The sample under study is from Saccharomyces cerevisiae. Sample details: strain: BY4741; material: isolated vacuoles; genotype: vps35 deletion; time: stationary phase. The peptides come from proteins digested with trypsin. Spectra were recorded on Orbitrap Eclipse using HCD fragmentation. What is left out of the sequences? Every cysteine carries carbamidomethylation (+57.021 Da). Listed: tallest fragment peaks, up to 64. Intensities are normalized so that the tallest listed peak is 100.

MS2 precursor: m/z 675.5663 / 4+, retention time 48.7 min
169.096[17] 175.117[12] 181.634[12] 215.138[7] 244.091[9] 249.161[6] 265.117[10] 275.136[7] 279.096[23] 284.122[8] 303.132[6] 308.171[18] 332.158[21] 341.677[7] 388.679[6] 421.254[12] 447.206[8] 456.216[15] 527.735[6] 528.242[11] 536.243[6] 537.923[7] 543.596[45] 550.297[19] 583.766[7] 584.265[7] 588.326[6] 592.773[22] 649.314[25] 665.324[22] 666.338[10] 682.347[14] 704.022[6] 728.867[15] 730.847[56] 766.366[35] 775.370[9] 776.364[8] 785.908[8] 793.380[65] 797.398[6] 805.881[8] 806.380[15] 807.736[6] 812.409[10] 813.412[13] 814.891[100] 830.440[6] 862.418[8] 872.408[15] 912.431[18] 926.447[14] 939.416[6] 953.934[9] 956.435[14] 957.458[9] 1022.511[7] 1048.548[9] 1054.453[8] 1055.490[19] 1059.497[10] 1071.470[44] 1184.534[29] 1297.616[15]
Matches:
* GLHLEDQYDPAYIEENHSNWLR (0.99)
PTMs: none
Calculated monoisotopic mass: 2698.2412 Da
Precursor error: -1.9 ppm
Cleavages seen: 16 of 21
Protein: Outer spore wall protein 7 (OSW7, P43611)
Position in protein: 413-434
Protein's organism: Saccharomyces cerevisiae
Peak identities: 175.117 [y1 +R]; 588.326 [y4 +NWL]; 812.409 [y6 +HS]; 926.447 [y7 +N]; 1055.490 [y8 +E]; 1184.534 [y9 +E]; 592.773 [y9²⁺]; 1297.616 [y10 +I]; 649.314 [y10²⁺]; 730.847 [y11²⁺ +Y]; 766.366 [y12²⁺ +A]; 814.891 [y13²⁺ +P]; 543.596 [y13³⁺]; 872.408 [y14²⁺ +D]; 953.934 [y15²⁺ +Y]; 308.171 [b3 +GLH]; 421.254 [b4 +L]; 550.297 [b5 +E]; 665.324 [b6 +D]; 793.380 [b7 +Q]; 956.435 [b8 +Y]; 1071.470 [b9 +D]; 536.243 [b9²⁺]; 583.766 [y9-H2O²⁺]; 584.265 [y9-NH3²⁺]; 805.881 [y13-H2O²⁺]; 806.380 [y13-NH3²⁺]; 775.370 [b7-H2O]; 388.679 [b7-NH3²⁺]; 939.416 [b8-NH3]; 1054.453 [b9-NH3]; 169.096 [int PA]; 244.091 [int DQ]; 279.096 [int YD]; 284.122 [int DPA]; 332.158 [int PAY]